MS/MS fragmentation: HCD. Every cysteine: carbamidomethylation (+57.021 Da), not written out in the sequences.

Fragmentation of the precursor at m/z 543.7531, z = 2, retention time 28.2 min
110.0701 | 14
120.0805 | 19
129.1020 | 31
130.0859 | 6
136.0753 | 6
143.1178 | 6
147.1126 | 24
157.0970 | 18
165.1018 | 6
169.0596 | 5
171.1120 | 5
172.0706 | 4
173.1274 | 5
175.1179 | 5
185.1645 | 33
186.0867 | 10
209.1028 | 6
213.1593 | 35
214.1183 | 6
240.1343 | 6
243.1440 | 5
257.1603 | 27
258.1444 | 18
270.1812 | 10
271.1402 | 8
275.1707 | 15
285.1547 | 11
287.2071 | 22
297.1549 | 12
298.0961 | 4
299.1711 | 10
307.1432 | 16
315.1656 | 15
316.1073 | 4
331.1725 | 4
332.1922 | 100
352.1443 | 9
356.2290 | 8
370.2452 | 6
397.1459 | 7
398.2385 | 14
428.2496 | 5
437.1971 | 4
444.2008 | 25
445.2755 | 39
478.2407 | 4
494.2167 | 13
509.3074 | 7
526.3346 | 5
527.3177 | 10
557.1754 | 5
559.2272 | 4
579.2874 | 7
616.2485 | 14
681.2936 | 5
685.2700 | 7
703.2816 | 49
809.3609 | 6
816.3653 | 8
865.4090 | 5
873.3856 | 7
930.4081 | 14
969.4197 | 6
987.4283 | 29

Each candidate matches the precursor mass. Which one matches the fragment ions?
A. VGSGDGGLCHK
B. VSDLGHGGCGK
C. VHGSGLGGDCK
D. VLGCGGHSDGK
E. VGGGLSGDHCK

The answer is VGGGLSGDHCK, option E. The number of matched b and y ions is 6 for A, 3 for B, 4 for C, 5 for D and 16 for E.

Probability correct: 0.99
Assignments:
* 147.1126 = y1
* 307.1432 = y2
* 444.2008 = y3
* 559.2272 = y4
* 616.2485 = y5
* 703.2816 = y6
* 352.1443 = y6(2+)
* 816.3653 = y7
* 873.3856 = y8
* 437.1971 = y8(2+)
* 930.4081 = y9
* 987.4283 = y10
* 494.2167 = y10(2+)
* 157.0970 = b2
* 214.1183 = b3
* 271.1402 = b4
* 130.0859 = y1-NH3
* 685.2700 = y6-H2O
* 969.4197 = y10-H2O
* 129.1020 = a2
* 243.1440 = a4
* 172.0706 = int(GGG)
* 240.1343 = int(GLS-H2O)
* 258.1444 = int(GLS)
* 285.1547 = int(GGGL)
* 315.1656 = int(GGLS)
* 397.1459 = int(SGDH)
* 110.0701 = Imm-H